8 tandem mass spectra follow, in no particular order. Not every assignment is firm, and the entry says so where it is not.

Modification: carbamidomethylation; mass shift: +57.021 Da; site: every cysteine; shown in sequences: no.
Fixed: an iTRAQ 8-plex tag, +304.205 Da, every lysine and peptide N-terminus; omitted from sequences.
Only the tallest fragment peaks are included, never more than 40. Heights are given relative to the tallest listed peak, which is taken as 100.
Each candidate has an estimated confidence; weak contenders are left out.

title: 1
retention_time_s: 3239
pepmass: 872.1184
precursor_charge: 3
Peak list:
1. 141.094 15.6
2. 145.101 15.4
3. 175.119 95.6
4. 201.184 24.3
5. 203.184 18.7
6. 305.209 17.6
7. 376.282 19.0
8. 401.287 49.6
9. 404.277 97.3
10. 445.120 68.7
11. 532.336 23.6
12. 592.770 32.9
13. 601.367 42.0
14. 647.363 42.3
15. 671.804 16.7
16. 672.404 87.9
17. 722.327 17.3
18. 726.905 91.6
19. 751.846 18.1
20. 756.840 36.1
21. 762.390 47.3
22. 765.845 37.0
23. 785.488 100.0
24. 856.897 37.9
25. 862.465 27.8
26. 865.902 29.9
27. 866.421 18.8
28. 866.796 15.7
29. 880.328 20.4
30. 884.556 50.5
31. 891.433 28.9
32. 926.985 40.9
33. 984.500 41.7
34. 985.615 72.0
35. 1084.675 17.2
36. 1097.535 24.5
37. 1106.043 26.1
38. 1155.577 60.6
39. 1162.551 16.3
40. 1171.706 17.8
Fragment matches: no ion series assigned
Best match: unidentified

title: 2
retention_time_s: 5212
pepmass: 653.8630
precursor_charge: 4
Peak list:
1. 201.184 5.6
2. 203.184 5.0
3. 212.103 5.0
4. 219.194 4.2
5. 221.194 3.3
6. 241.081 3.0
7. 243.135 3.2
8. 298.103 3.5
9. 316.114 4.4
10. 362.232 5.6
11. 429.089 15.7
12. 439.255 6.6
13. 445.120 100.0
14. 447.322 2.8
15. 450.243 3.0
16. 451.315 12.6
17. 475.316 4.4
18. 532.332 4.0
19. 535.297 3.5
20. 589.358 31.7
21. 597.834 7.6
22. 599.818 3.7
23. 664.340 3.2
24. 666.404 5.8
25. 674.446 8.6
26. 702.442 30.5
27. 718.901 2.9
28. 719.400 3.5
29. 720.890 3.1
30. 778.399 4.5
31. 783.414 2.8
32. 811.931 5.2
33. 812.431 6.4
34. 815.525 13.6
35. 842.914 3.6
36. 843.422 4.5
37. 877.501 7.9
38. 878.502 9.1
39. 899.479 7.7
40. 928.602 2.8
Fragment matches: no ion series assigned
Best match: unassigned

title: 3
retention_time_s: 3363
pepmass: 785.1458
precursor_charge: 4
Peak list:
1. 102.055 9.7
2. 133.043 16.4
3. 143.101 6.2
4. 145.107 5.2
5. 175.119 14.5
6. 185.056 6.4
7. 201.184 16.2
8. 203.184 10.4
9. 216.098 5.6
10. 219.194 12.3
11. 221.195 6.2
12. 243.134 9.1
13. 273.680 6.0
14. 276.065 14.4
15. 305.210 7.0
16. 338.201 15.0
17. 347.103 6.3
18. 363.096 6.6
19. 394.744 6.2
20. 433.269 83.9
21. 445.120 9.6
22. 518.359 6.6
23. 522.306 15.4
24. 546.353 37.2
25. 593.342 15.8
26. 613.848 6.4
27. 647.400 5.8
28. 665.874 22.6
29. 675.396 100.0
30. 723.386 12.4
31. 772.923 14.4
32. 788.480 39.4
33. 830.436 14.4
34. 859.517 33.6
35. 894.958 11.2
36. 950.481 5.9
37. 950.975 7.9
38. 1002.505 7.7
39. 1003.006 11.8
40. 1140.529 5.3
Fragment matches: 102.055: imm. E, 133.043: imm. C(cam), 175.119: y1, 216.098: internal-SQ, 243.134: internal-IE, 276.065: internal-CD, 305.210: intact tag, 347.103: internal-ACD, 363.096: internal-CDS, 433.269: b1, 518.359: a2, 522.306: y4, 546.353: b2, 593.342: y5, 613.848: y7-NH3++, 647.400: a3, 665.874: y8++, 675.396: b3, 723.386: y9++, 772.923: y10++, 788.480: b4, 830.436: y11++, 859.517: b5, 894.958: y12++, 950.481: y13-NH3++, 950.975: y13-NH3++ iso1, 1002.505: y14++, 1003.006: y14++ iso1
Best match: QIELACDSQEDVDSW[+31.9898]KASFLR (fairly confident)
Formula: C121[13C]14H213N35[15N]2O46S
Theoretical neutral mass: 3136.5597 Da
Cleavages seen: 14 of 20

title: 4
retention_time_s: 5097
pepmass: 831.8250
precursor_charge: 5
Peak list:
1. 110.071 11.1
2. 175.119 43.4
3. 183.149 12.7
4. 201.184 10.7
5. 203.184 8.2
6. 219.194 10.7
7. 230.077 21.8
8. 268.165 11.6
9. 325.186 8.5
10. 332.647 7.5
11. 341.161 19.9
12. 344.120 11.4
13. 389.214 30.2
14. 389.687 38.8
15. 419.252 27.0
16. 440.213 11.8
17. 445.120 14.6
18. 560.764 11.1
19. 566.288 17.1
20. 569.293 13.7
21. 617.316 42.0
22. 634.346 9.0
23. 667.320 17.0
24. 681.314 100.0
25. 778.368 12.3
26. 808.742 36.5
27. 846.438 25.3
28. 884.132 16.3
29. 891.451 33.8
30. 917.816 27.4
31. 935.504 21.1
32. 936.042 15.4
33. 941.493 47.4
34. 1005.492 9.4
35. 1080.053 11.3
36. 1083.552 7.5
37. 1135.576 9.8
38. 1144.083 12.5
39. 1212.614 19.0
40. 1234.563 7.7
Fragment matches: 110.071: imm. H, 175.119: y1, 230.077: internal-ND, 325.186: internal-PLN, 344.120: internal-NDN, 389.214: y3, 419.252: b1, 440.213: internal-DPLN, 566.288: b2, 569.293: y6-NH3++, 617.316: b3-CH4SO, 634.346: y7++, 681.314: b3, 778.368: b4, 808.742: y17+++, 846.438: y18+++, 884.132: y19+++, 891.451: b5, 917.816: y20+++, 935.504: y12++, 941.493: y21+++, 1005.492: b6, 1080.053: y15++, 1135.576: y16-NH3++, 1144.083: y16++, 1212.614: y17++, 1234.563: b8
Best match: NM[+15.9949]DPLNDNVATLLHQSSDRFVAELW[+31.9898]KDVDR (leaning)

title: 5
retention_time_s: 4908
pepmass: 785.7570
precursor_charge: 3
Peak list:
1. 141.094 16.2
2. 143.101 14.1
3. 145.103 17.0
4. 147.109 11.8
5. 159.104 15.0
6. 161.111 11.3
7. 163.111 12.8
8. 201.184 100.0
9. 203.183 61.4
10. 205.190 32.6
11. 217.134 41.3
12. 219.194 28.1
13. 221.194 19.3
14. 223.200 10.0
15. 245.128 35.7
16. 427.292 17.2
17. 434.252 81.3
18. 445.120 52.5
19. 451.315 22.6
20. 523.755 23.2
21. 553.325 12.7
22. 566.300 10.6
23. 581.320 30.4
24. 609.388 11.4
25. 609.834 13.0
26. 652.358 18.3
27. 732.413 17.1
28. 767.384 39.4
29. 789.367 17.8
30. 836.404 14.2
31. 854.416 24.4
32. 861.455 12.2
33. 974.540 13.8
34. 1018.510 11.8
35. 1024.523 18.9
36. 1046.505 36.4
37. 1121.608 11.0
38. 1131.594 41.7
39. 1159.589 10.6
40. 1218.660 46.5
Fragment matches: no ion series assigned
Best match: unassigned

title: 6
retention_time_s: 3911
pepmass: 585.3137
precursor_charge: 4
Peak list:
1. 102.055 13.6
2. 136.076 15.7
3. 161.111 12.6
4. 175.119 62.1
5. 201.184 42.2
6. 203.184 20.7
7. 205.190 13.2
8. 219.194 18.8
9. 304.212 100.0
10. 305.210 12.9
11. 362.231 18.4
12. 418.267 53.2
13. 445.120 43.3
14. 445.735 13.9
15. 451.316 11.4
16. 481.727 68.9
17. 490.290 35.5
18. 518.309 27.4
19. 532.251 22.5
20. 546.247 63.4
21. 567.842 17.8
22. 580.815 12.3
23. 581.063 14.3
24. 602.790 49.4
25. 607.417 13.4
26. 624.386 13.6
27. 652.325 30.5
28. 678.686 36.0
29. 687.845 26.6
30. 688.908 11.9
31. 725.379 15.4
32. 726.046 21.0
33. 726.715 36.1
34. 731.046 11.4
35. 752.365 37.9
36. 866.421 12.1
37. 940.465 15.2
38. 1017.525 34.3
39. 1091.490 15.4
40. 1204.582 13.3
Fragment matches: 102.055: imm. E, 175.119: y1, 304.212: y2++, 305.210: intact tag, 362.231: b1, 418.267: y4++, 490.290: b2, 518.309: y6++, 567.842: y7++, 580.815: prec-H2O++++, 581.063: prec-NH3++++, 607.417: y2, 624.386: y8++, 688.908: y9++, 1091.490: b7, 1204.582: b8
Best match: GQFSTDELVAEVEKR with a sodium ion in place of a proton (+21.982 Da) (unlocalised) (fairly confident)

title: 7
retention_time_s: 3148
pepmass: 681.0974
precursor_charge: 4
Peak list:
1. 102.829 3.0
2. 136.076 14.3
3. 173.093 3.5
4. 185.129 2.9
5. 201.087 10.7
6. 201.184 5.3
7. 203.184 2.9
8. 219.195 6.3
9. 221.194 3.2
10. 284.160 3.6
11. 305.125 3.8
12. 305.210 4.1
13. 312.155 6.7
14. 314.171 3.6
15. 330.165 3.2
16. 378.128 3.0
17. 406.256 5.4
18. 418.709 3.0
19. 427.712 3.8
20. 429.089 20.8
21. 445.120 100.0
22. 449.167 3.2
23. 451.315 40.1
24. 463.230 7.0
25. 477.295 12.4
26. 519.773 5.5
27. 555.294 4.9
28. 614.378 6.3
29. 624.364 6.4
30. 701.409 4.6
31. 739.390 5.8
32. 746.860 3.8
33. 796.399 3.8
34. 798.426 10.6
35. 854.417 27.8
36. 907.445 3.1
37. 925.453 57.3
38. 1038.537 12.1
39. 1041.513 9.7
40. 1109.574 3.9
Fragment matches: 136.076: imm. Y, 173.093: internal-AE-CO, 185.129: internal-AI, 201.087: internal-AE, 305.210: intact tag, 312.155: internal-LDT-H2O, 314.171: internal-IAE, 330.165: internal-LDT, 378.128: internal-FDD, 406.256: b1, 449.167: internal-AFDD, 451.315: y1, 477.295: b2, 614.378: y2, 624.364: b3, 701.409: y3, 739.390: b4, 798.426: y4, 854.417: b5, 907.445: b6-H2O, 925.453: b6, 1038.537: b7, 1041.513: y6, 1109.574: b8
Best match: TAFDDAIAELDTLNED[-18.0106]SYK (leaning); or TAFDDAIAELDTLNE[-18.0106]DSYK (doubtful)
Too few site-determining ions to place the modification firmly.

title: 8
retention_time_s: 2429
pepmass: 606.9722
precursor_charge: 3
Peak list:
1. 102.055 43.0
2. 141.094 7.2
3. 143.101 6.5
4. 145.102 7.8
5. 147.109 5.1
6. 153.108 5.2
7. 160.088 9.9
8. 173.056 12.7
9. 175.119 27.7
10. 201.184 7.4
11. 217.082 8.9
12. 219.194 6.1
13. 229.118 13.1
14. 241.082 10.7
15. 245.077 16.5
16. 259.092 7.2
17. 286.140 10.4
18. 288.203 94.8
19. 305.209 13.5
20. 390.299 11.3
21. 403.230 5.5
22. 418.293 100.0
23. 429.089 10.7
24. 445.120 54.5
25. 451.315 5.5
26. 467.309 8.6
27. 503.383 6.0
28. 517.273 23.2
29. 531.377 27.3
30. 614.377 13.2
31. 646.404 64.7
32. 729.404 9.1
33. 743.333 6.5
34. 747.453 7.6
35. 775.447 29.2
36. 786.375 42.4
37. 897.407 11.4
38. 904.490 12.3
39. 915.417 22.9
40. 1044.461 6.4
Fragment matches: 102.055: imm. E, 175.119: y1, 217.082: internal-DE-CO, 229.118: internal-LD, 241.082: internal-EE-H2O, 245.077: internal-DE, 259.092: internal-EE, 288.203: y2, 305.209: intact tag, 390.299: a1, 403.230: y3, 418.293: b1, 503.383: a2, 517.273: y4, 531.377: b2, 646.404: b3, 747.453: a4, 775.447: b4, 786.375: y7, 897.407: y8-H2O, 904.490: b5, 915.417: y8, 1044.461: y9
Best match: LLDEEEAT[-18.0106]DNDLR (tentative); or LLDEEEATD[-18.0106]NDLR (doubtful)
Too few site-determining ions to place the modification firmly.

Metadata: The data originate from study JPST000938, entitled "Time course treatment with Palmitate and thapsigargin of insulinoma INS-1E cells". Biological source: Rattus rattus. The peptides come from proteins digested with trypsin. The mass spectrometer used was LTQ Orbitrap Velos, with HCD as the fragmentation method.